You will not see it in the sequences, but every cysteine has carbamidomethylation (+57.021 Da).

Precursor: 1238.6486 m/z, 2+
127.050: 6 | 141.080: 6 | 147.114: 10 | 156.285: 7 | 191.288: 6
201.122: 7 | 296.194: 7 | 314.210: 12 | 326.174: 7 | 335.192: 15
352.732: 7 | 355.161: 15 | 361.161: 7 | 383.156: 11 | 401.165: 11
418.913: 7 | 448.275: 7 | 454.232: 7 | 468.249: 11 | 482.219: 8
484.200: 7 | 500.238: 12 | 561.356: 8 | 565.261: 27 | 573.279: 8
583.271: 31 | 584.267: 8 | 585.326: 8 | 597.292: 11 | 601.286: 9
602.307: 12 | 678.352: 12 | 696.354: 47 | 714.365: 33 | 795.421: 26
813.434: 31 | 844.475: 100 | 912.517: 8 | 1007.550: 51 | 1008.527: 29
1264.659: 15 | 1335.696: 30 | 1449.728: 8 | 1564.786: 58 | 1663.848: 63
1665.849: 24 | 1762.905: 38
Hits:
1) EVGDVTIVVNN[Deamidated]AGTVYPADLLSTK - likely, 75%
2) EVGDVTIVVN[Deamidated]NAGTVYPADLLSTK - unlikely, 25%
Positional isomers that this scan does not fully resolve.
Protein's organism: Homo sapiens
Labelled peaks (first sequence): 147.114 -> y_1, 201.122 -> a_2, 335.192 -> y_3, 383.156 -> b_4-H2O, 401.165 -> b_4, 448.275 -> y_4, 482.219 -> b_5-H2O, 500.238 -> b_5, 561.356 -> y_5, 583.271 -> b_6-H2O, 601.286 -> b_6, 696.354 -> b_7-H2O, 714.365 -> b_7, 795.421 -> b_8-H2O, 813.434 -> b_8, 844.475 -> y_8, 912.517 -> b_9, 1007.550 -> y_9, 1008.527 -> b_10-H2O, 1264.659 -> y_12, 1335.696 -> y_13, 1564.786 -> y_15, 1663.848 -> y_16, 1762.905 -> y_17

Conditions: The sample was taken from Homo sapiens. Conditions of this sample: method: Q Exactive, LC-MS/MS. The proteins underwent trypsin digestion. The peptide ions were fragmented by HCD.